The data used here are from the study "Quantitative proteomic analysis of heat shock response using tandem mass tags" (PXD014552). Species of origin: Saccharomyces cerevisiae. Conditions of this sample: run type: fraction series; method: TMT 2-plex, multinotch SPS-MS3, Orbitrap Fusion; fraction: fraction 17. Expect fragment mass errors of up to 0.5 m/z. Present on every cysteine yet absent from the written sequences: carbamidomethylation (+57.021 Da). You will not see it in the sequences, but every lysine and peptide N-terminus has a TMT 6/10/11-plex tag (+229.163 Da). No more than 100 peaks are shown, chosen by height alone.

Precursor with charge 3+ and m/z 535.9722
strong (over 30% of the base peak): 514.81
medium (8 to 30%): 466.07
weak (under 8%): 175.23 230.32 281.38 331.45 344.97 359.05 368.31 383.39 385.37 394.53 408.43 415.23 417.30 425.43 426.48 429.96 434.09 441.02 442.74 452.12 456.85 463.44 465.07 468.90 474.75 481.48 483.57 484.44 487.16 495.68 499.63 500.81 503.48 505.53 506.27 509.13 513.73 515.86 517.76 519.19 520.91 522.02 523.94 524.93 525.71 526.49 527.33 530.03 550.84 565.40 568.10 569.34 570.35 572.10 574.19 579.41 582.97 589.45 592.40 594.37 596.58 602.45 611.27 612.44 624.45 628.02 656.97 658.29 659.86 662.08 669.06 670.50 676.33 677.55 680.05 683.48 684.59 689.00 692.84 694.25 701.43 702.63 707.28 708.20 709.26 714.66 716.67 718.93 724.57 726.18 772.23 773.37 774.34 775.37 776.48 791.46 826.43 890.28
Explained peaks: 466.07 [b4^2], 676.33 [y6], 530.03 [prec-H2O^3], 509.13 [b5^2], 611.27 [b7^2]
Hits:
1. EKVDSM(+15.99)GPIR [firm]
Modified residues: oxidation on M6 | Formula: C63[13C]8H122N16[15N]2O21S | Taxon: Saccharomyces cerevisiae | Neutral mass: 1604.895 Da